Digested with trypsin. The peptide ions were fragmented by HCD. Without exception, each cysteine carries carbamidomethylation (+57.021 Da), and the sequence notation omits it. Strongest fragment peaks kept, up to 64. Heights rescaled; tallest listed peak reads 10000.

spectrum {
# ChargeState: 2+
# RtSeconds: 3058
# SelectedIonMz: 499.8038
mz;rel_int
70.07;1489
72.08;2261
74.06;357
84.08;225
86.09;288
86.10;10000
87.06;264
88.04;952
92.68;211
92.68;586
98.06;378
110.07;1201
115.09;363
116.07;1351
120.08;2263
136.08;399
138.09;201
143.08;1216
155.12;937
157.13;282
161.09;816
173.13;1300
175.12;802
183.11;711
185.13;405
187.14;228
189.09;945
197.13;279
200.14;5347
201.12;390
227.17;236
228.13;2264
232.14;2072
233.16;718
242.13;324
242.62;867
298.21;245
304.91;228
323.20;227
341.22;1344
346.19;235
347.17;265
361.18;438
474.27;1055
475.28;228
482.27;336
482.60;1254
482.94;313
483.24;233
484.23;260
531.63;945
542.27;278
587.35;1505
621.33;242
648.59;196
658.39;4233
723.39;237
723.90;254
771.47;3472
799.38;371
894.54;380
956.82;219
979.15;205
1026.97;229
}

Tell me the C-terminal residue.
It is arginine (R).

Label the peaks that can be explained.
175.12 y1+ +R, 232.14 y2+ +G, 361.18 y3+ +E, 474.27 y4+ +L, 587.35 y5+ +L, 658.39 y6+ +A, 771.47 y7+ +L, 228.13 b2+ +NL, 341.22 b3+ +L, 323.20 b3-H2O+, 87.06 a1+, 200.14 a2+, 157.13 int LA-CO, 185.13 int LA, 227.17 int LL, 298.21 int LLA, 86.10 immonium L/I

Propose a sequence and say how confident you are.
NLLALLEGR
Match confidence: 99%